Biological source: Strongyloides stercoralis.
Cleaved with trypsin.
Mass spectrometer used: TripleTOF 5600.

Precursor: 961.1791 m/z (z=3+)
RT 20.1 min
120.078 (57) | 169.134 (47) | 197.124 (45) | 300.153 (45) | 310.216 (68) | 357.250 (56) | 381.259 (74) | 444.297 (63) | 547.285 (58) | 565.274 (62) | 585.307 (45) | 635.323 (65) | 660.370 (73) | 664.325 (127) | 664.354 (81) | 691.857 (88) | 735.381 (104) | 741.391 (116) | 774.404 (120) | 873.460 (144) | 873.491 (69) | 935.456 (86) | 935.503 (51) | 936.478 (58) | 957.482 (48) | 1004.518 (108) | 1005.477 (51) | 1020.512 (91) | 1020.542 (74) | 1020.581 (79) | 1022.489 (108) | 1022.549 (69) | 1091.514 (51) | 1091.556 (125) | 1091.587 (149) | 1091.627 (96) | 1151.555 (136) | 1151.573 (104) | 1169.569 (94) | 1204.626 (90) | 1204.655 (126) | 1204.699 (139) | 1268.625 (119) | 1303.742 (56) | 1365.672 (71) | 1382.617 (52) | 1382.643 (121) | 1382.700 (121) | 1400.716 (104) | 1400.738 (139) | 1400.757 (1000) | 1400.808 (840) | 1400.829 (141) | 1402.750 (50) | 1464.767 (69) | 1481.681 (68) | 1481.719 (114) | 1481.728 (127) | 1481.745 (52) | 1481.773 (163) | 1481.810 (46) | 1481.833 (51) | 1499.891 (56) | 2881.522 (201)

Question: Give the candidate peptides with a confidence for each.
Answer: LDHQAVAEASFVNVPVIAFVNTDSPLK - 0.99

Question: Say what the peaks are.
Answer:
- 357.250: y3
- 774.404: y7
- 873.460: y8
- 1020.542: y9
- 1091.587: y10
- 1204.655: y11
- 1303.742: y12
- 1400.757: y13
- 565.274: b5
- 664.354: b6
- 735.381: b7
- 935.456: b9
- 1022.489: b10
- 1169.569: b11
- 1268.625: b12
- 1382.643: b13
- 1481.745: b14
- 1481.833: y14-H2O
- 1005.477: b10-NH3
- 1151.555: b11-H2O
- 2881.522: p
- 310.216: internal PVI
- 120.078: F immonium